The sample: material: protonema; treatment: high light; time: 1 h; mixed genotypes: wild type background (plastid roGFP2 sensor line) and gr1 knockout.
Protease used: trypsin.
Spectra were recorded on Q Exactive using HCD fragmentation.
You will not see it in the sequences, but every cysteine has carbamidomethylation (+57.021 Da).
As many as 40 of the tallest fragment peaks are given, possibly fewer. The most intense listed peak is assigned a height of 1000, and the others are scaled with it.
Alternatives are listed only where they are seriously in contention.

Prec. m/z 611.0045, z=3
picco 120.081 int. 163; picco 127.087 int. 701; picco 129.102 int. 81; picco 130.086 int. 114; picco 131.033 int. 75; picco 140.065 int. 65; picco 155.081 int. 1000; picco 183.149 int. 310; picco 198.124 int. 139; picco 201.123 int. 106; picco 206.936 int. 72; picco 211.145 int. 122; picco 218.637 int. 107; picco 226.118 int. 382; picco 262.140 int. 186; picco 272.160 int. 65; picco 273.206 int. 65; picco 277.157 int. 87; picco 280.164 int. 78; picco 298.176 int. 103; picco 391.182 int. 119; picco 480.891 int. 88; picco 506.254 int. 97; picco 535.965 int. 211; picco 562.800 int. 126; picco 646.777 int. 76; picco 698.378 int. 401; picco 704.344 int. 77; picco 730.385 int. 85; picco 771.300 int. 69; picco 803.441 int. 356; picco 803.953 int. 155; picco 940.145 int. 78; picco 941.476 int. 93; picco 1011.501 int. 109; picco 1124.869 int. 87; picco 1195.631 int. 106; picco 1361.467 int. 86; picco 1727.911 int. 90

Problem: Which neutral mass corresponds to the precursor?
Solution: Applying (m/z − 1.00728) × 3 yields 1829.992 Da.

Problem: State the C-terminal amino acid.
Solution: K = lysine.

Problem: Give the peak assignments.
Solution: b2 155.081; a2 127.087; y13^2 698.378; b3 226.118; y15^2 803.441; internal PL-CO 183.149; y15^3 535.965; y2 262.140; a3 198.124; y10^2 562.800; internal PL 211.145; y3 391.182; y1-NH3 130.086; y9 1011.501; y11 1195.631; internal LS 201.123; internal PLS 298.176; y9^2 506.254; y1-H2O 129.102; internal PLS-H2O 280.164; y6 704.344; internal SLA 272.160

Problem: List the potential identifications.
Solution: GPAPLSLALAHVDVVEDK
Probability correct: 99%
Next best: none close